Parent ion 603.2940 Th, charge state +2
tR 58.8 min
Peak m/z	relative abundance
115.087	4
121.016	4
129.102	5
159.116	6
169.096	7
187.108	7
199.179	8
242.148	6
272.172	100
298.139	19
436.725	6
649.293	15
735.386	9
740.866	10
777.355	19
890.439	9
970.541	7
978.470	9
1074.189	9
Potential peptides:
1) VSEIQFDDPR [very strong]
Modified residues: none
Molecular formula: C52H80N14O19
Calculated mass: 1204.5724 Da
Precursor error: +0.9 ppm
Explained intensity: 70%
Bond coverage: 5 of 9
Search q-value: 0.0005
Annotated peaks: 159.116 = a2; 169.096 = b2-18; 187.108 = b2; 272.172 = y2; 298.139 = b3-18; 649.293 = y5; 777.355 = y6; 890.439 = y7

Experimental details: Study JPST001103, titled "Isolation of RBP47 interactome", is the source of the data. The sample comes from Arabidopsis thaliana. The sample: material: leaf; extract: anti-GFP immunoprecipitate, on-bead tryptic digest. Enzyme: trypsin. The spectra were recorded on LTQ Orbitrap.